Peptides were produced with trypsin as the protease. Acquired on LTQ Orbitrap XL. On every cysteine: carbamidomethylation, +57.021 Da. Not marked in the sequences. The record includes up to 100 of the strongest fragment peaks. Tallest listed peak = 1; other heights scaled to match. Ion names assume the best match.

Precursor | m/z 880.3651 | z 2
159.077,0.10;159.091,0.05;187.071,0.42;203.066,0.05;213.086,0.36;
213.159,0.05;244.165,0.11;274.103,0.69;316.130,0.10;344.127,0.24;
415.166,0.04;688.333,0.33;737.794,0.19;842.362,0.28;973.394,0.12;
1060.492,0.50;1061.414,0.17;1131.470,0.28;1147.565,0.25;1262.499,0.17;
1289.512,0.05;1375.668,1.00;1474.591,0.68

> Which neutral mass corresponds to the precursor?
The expression (m/z − 1.00728) × 2 evaluates to 1758.716 Da.

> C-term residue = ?
Arginine, R.

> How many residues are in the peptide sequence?
The peptide has 15 residues.

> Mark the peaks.
y6 842.362
y7 973.394
y9 1131.470
y10 1262.499
y12 1474.591
y12^2+ 737.794
b2 187.071
a2 159.077
internal PDM 344.127
internal PDMA 415.166
imm(W) 159.091

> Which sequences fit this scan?
1. DAVPDMASMSFWCSR - 90%

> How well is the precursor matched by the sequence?
Error -0.4 ppm vs. calculated m/z 880.3655.

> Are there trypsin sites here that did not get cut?
There are none.